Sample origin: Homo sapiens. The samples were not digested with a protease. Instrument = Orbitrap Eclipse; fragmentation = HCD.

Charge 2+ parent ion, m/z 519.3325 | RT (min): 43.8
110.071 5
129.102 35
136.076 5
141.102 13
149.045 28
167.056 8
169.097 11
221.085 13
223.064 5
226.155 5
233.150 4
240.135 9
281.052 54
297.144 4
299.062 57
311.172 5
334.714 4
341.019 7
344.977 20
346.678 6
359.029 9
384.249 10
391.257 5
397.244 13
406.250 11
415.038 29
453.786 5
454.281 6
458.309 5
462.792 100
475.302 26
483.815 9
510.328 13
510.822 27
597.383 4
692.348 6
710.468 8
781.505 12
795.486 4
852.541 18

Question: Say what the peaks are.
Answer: 458.309 = y4, 483.815 = y9(2+), 169.097 = b2, 240.135 = b3, 311.172 = b4, 397.244 = b8(2+), 453.786 = b9(2+), 597.383 = y5-NH3, 710.468 = y6-NH3, 781.505 = y7-NH3, 391.257 = y7-NH3(2+), 852.541 = y8-NH3, 475.302 = y9-NH3(2+), 406.250 = b5-H2O, 141.102 = a2, 510.328 = prec-H2O(2+), 510.822 = prec-NH3(2+)

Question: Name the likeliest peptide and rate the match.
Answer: APAALRGRLL (0.99)

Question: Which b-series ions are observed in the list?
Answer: b2, b3, b4, b8 and b9.

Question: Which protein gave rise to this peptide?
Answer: Exosome complex component MTR3 (EXOSC6, Q5RKV6), residues 88 to 97.